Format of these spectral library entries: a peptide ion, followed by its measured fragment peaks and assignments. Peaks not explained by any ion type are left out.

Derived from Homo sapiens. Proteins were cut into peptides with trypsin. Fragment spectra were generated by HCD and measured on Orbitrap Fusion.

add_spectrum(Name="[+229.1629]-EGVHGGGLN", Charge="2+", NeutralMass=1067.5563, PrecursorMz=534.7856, masses=np.array([936.511, 908.516, 823.427, 795.431, 766.406, 709.385, 652.362, 624.366, 554.268, 537.241, 526.273, 525.779, 515.303, 487.307, 468.758, 417.209, 416.234, 412.216, 403.211, 400.184, 398.219, 383.706, 374.700, 359.213, 355.195, 331.216, 326.684, 309.131, 285.156, 246.145, 230.170, 228.134, 195.087, 172.071, 133.061, 110.071]), heights=np.array([2, 2, 10, 1, 4, 5, 20, 7, 5, 2, 25, 6, 35, 11, 16, 2, 6, 100, 2, 2, 7, 27, 1, 2, 15, 1, 20, 2, 6, 4, 5, 1, 1, 1, 9, 17]), ann=["b8", "a8", "b7", "a7", "b6", "b5", "b4", "a4", "y6", "y6-NH3", "parent-NH3(2+)", "parent-H2O(2+)", "b3", "a3", "b8(2+)", "y5", "b2", "b7(2+)", "b7-H2O(2+)", "y5-NH3", "b2-H2O", "b6(2+)", "b6-H2O(2+)", "b1", "b5(2+)", "a1", "b4(2+)", "int. HGGG", "y3-H2O", "y2", "tag ion", "y2-H2O", "int. HG", "int. GGG", "y1", "immonium H"])
Probability: 0.99